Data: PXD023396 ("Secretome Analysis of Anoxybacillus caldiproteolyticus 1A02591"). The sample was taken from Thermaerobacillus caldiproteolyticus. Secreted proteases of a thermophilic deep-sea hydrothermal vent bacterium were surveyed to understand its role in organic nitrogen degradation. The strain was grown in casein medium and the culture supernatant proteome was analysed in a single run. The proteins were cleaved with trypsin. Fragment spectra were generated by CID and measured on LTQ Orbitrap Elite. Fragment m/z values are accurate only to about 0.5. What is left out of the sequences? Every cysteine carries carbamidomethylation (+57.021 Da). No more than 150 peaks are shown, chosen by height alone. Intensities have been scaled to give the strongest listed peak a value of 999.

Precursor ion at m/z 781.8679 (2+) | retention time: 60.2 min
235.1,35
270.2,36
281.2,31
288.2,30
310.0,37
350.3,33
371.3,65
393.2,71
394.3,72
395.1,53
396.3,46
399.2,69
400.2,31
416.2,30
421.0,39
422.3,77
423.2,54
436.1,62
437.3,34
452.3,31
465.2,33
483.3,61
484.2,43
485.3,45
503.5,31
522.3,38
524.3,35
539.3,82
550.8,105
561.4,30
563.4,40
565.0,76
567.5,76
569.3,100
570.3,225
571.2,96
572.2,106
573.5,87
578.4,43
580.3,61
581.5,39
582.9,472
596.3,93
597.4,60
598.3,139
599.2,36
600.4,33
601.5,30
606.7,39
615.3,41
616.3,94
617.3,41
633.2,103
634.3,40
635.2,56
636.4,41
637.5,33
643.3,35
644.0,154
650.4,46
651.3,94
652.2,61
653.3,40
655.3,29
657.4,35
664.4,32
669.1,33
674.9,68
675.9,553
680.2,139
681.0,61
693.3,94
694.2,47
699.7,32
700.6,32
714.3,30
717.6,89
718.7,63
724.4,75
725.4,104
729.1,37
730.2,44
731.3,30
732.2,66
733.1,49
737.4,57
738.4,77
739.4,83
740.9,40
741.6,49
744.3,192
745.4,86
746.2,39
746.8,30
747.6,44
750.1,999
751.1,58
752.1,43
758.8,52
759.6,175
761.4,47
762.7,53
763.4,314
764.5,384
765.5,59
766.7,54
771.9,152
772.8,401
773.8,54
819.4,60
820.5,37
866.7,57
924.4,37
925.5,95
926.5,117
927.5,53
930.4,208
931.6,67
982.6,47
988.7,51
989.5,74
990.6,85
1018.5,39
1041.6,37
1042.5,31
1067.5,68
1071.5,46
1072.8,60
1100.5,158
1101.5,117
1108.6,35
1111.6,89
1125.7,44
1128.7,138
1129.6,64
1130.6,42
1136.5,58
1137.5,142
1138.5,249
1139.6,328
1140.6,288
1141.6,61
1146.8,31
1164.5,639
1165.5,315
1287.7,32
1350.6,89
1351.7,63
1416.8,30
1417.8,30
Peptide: LVGEPHWYEM[Oxidation]SAK - 99%
PTMs: oxidation on M10
Calculated mass: 1561.7235 Da
Bond coverage: 10 of 12
Source protein: Citrate synthase (HNR31_000537, A0A7V9Z4C9)
Residues: 280-292
Peak identities: y4+ at 452.3 | y6+ at 744.3 | y7+ at 930.4 | y8+ at 1067.5 | y9+ at 1164.5 | y9++ at 582.9 | y11+ at 1350.6 | y11++ at 675.9 | y12++ at 725.4 | b3+ at 270.2 | b4+ at 399.2 | b6+ at 633.2 | b7+ at 819.4 | b8+ at 982.6 | b9+ at 1111.6 | b12+ at 1416.8 | b6-H2O+ at 615.3 | a4+ at 371.3 | precursor-H2O++ at 772.8 | b6+ 13C at 634.3 | y6+ 13C at 745.4 | b7+ 13C at 820.5 | y7+ 13C at 931.6 | y9+ 13C at 1165.5 | y11+ 13C at 1351.7 | b12+ 13C at 1417.8